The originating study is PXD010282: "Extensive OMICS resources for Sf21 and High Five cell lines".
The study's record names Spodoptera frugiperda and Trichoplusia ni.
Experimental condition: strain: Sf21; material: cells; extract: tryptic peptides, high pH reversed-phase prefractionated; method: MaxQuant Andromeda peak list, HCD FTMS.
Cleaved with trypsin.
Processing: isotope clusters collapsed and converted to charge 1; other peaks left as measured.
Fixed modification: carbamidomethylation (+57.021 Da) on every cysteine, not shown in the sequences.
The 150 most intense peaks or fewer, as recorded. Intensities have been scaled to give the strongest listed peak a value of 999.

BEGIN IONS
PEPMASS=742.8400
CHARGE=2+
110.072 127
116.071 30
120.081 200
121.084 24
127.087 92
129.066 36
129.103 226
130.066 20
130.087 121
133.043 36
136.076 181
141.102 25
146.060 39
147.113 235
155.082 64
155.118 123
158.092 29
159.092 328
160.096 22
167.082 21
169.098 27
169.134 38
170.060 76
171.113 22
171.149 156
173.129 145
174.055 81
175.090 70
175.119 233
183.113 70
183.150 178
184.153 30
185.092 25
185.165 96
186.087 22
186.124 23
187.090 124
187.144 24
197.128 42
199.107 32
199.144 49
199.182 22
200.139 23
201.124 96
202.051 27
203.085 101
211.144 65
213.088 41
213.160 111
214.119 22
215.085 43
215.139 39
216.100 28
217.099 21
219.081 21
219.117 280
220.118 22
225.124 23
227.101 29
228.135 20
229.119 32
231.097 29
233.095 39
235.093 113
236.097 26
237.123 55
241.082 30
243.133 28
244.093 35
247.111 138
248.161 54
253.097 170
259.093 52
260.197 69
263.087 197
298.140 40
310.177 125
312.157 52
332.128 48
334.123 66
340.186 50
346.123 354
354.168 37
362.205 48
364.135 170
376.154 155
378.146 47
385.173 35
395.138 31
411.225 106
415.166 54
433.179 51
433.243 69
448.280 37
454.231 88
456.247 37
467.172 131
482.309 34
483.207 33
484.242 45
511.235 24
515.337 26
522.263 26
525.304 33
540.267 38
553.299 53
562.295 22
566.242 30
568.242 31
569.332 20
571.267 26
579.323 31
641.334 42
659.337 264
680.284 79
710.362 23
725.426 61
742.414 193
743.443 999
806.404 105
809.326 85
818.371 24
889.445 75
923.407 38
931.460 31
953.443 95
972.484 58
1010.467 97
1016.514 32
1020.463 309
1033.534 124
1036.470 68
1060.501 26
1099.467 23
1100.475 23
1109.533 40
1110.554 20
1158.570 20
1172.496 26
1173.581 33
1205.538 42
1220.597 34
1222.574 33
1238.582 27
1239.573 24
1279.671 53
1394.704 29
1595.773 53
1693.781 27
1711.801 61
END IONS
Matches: {"M[+15.9949]VEVGDQMMTSLK": 0.85}
Modifications: oxidation on M1; Elemental formula: C60H105N15O22S3; Precursor mass error: -4.5 ppm; Backbone bonds with an ion: 9 of 12; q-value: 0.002; Precursor neutral mass: 1483.665 Da; Cleavage: one end was not made by the enzyme
Ion assignments: 219.12 (a2), 147.11 (y1), 129.10 (y1-H2O), 376.15 (b3), 247.11 (b2), 130.09 (y1-NH3), 411.23 (b4-CH4SO), 1010.47 (y9), 953.44 (y8), 183.11 (b2-CH4SO), 260.20 (y2), 312.16 (b3-CH4SO), 1109.53 (y10), 448.28 (y4), 579.32 (y5), 1238.58 (y11), 710.36 (y6), 220.12 (a2 isotope), 562.30 (y5-NH3)